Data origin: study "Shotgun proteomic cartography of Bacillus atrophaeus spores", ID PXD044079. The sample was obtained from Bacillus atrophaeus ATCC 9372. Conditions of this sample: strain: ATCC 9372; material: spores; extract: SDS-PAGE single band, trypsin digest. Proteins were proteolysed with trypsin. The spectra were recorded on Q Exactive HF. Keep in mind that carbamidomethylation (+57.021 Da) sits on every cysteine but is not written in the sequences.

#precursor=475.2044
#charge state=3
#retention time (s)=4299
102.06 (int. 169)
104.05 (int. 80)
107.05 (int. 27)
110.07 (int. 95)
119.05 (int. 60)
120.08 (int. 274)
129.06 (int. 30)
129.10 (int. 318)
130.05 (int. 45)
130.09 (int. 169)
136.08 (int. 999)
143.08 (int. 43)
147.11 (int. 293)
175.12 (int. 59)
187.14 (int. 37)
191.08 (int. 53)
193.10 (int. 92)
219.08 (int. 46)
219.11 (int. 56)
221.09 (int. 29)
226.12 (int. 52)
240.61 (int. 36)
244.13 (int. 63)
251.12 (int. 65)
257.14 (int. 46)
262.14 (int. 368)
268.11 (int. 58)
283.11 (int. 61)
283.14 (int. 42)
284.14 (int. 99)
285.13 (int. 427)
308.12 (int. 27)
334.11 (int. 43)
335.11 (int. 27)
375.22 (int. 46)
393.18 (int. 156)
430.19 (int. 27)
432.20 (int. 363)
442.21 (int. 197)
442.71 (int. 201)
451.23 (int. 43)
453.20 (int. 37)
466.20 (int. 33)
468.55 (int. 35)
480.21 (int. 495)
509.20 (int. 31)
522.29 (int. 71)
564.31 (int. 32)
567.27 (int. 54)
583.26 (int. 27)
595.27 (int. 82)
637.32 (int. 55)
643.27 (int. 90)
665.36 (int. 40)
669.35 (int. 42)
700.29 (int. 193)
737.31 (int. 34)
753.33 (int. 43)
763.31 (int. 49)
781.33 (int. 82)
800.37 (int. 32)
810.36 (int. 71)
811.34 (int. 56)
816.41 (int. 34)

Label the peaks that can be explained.
147.11 y1 | 262.14 y2 | 393.18 y3 | 480.21 y4 | 240.61 y4^2 | 643.27 y5 | 700.29 y6 | 285.13 b2 | 432.20 b3 | 595.27 b4 | 781.33 b6 | 129.10 y1-18 | 130.09 y1-17 | 244.13 y2-18 | 763.31 b6-18 | 257.14 a2 | 567.27 a4 | 753.33 a6 | 191.08 int SM-28 | 193.10 int GY-28 | 219.08 int SM | 221.09 int GY | 308.12 int GYS | 334.11 int SMD | 102.06 imm. E | 104.05 imm. M | 110.07 imm. H | 120.08 imm. F | 136.08 imm. Y

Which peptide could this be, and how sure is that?
FHFYEGYSMDK, probability 0.99